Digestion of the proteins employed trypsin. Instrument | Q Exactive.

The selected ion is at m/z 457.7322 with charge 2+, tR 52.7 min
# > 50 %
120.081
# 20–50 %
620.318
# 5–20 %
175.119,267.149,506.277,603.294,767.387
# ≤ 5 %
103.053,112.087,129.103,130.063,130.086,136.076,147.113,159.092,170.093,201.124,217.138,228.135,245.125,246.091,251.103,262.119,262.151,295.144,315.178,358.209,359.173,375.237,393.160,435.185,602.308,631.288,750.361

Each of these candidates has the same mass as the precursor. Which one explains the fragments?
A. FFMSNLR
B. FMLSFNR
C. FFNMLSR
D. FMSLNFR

C, peptide FFNMLSR. The number of matched b and y ions is 4 for A, 2 for B, 7 for C and 2 for D.

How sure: confident
Peak assignments: y(1) +R (175.119), y(2) +S (262.151), y(3) +L (375.237), y(4) +M (506.277), y(5) +N (620.318), y(6) +F (767.387), b(2) +FF (295.144), y(2)-NH3 (245.125), y(3)-NH3 (358.209), y(5)-H2O (602.308), y(5)-NH3 (603.294), y(6)-NH3 (750.361), a(2) (267.149), int LS (201.124), int NM (246.091), int FN (262.119), int NML (359.173), int FNM (393.160), Imm-R-NH3 (112.087), Imm-F (120.081)